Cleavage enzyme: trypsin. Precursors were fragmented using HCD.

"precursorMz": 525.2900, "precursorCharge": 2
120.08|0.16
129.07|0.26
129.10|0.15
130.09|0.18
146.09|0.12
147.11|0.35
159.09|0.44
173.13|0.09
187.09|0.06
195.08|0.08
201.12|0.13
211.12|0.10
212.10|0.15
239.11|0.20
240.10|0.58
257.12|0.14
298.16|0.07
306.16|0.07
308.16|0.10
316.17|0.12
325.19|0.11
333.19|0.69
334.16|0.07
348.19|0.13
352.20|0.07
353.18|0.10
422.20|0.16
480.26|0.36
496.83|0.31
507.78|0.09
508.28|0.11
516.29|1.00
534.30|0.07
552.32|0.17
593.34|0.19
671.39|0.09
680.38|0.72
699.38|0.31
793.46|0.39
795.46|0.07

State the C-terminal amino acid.
The residue is lysine (K).

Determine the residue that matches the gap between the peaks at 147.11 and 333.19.
Difference 186.08, in line with tryptophan (W) (residue mass 186.08).

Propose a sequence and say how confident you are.
QQISLFWK
Probability: 90%

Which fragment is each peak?
120.08 [imm. F], 129.10 [y1-H2O+], 130.09 [y1-NH3+], 147.11 [y1+], 159.09 [imm. W], 173.13 [internal-IS-CO], 201.12 [internal-IS], 239.11 [b2-H2O+], 240.10 [b2-NH3+], 257.12 [b2+], 306.16 [internal-FW-CO], 316.17 [y2-NH3+], 333.19 [y2+], 334.16 [internal-FW], 348.19 [internal-SLF], 352.20 [b3-H2O+], 353.18 [b3-NH3+], 480.26 [y3+], 516.29 [prec-H2O++], 552.32 [b5-H2O+], 593.34 [y4+], 680.38 [y5+], 699.38 [b6-H2O+], 793.46 [y6+]

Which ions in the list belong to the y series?
y1, y2, y3, y4, y5 and y6.

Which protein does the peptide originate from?
Interleukin-12 receptor subunit beta-2 (IL12RB2, Q99665), residues 339 to 346.